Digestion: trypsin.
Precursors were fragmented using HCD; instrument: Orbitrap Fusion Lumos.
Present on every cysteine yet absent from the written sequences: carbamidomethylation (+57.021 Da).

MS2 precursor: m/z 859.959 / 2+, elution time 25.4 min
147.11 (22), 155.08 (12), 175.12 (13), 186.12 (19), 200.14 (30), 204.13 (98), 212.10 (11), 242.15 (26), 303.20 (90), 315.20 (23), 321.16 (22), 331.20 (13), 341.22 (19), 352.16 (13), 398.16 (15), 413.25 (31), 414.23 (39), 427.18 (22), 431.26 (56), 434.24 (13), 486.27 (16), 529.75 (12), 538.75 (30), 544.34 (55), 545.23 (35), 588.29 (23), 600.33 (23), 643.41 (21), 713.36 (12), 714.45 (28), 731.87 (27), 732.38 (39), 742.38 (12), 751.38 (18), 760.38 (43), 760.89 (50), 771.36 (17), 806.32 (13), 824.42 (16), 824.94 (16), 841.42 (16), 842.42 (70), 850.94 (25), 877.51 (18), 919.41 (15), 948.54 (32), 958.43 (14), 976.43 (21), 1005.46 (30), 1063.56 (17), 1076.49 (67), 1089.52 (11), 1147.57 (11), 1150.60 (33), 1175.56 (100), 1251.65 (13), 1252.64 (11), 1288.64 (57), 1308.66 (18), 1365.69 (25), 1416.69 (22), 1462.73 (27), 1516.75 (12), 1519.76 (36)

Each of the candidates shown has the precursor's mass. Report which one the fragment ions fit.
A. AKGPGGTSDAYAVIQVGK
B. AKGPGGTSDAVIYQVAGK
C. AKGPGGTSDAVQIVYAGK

Choice A, AKGPGGTSDAYAVIQVGK. Matches among the b and y ions: 28 for A, 17 for B and 17 for C.

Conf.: secure, 99%
Annotated peaks:
* 147.11 = y1
* 204.13 = y2
* 303.20 = y3
* 431.26 = y4
* 544.34 = y5
* 643.41 = y6
* 714.45 = y7
* 877.51 = y8
* 948.54 = y9
* 1063.56 = y10
* 1150.60 = y11
* 1251.65 = y12
* 1308.66 = y13
* 1365.69 = y14
* 1462.73 = y15
* 731.87 = y15++
* 1519.76 = y16
* 760.38 = y16++
* 824.42 = y17++
* 200.14 = b2
* 771.36 = b9
* 1005.46 = b11
* 1076.49 = b12
* 538.75 = b12++
* 1175.56 = b13
* 588.29 = b13++
* 1288.64 = b14
* 1416.69 = b15
* 186.12 = y2-H2O
* 413.25 = y4-H2O
* 414.23 = y4-NH3
* 751.38 = y16-H2O++
* 529.75 = b12-H2O++
* 850.94 = parent-H2O++
* 155.08 = internal GP
* 212.10 = internal GPG
* 242.15 = internal IQ
* 341.22 = internal VIQ
* 732.38 = y15++ M+1
* 760.89 = y16++ M+1